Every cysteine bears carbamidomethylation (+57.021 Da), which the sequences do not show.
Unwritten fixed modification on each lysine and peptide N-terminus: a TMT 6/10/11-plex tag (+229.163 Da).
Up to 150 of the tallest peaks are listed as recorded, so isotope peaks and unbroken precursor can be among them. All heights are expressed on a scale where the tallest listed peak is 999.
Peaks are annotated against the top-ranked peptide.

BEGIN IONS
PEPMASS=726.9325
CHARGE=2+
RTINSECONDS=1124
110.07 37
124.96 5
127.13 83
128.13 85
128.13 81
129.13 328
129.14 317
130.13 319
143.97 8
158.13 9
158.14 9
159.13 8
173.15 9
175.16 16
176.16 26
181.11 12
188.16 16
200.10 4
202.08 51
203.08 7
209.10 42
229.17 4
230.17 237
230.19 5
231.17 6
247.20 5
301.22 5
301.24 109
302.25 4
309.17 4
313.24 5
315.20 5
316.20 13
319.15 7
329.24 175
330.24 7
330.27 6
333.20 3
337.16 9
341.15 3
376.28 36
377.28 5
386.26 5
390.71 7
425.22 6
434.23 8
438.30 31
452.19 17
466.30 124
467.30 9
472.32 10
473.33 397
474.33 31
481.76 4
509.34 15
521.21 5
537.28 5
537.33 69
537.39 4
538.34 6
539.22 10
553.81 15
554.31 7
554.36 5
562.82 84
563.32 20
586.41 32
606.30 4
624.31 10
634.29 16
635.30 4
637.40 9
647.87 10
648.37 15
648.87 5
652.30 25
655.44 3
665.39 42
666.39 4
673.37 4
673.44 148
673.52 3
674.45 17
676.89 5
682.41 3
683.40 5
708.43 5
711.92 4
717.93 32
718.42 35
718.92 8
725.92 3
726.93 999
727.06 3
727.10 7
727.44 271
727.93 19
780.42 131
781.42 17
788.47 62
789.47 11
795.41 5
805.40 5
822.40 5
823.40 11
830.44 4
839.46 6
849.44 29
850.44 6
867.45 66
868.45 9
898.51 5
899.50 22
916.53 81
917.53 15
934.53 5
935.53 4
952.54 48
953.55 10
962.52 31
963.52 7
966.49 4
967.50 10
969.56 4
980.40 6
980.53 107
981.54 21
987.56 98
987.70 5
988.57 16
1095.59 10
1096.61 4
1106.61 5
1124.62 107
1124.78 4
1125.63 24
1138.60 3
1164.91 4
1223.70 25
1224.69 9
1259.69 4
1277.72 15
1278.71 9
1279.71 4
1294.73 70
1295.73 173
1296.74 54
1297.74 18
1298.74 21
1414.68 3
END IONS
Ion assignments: y1 (376.28); y2 (473.33); y3 (586.41); y4 (673.44); y5 (788.47); y6 (916.53); y7 (987.56); y8 (1124.62); y8++ (562.82); b1 (329.24); b2 (466.30); b3 (537.33); b4 (665.39); b4++ (333.20); b5 (780.42); b5++ (390.71); b6 (867.45); b6++ (434.23); b7 (980.53); y4-H2O (655.44); y6-H2O (898.51); y6-NH3 (899.50); y7-H2O (969.56); y8-H2O (1106.61); y8-H2O++ (553.81); b4-NH3 (648.37); b6-H2O (849.44); b6-H2O++ (425.22); b7-H2O (962.52); b7-H2O++ (481.76); a1 (301.24); a2 (438.30); a3 (509.34); a4 (637.40); a6 (839.46); a7 (952.54); parent-H2O++ (717.93); parent-NH3++ (718.42); parent++ (726.93); int. HA-CO (181.11); int. AQ (200.10); int. HA (209.10); int. HAQ (337.16); int. HAQD (452.19); immonium H (110.07); intact tag (230.17); reporter (127.13); reporter (128.13); reporter (128.13); reporter (129.13); reporter (129.14); reporter (130.13); intact tag M+1 (231.17); a1 M+1 (302.25); b1 M+1 (330.24); y1 M+1 (377.28); b2 M+1 (467.30); y2 M+1 (474.33); b3 M+1 (538.34); y8-H2O++ M+1 (554.31); y8++ M+1 (563.32); b4 M+1 (666.39); y4 M+1 (674.45); parent-NH3++ M+1 (718.92); parent++ M+1 (727.44); parent++ M+2 (727.93); b5 M+1 (781.42); y5 M+1 (789.47); b6-H2O M+1 (850.44); b6 M+1 (868.45); y6 M+1 (917.53); a7 M+1 (953.55); b7-H2O M+1 (963.52); b7 M+1 (981.54); y7 M+1 (988.57); y8 M+1 (1125.63)
Candidate: VHAQDSLPK [almost certain, 99%]
Modified residues: only the fixed ones
Theoretical neutral mass: 1451.8502 Da
Precursor mass error: +0.2 ppm
Share of listed intensity explained: 86%
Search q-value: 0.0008
Precursor neutral mass: 1451.850 Da
Stretches of unproven order: none

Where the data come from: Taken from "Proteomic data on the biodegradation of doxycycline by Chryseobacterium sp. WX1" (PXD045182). The sample is from Chryseobacterium sp. P567. Experimental condition: strain: WX1; material: cells; time: 24 h; medium: doxycycline degradation medium. Enzyme: trypsin. Spectra were recorded on Orbitrap Exploris 480 using HCD fragmentation.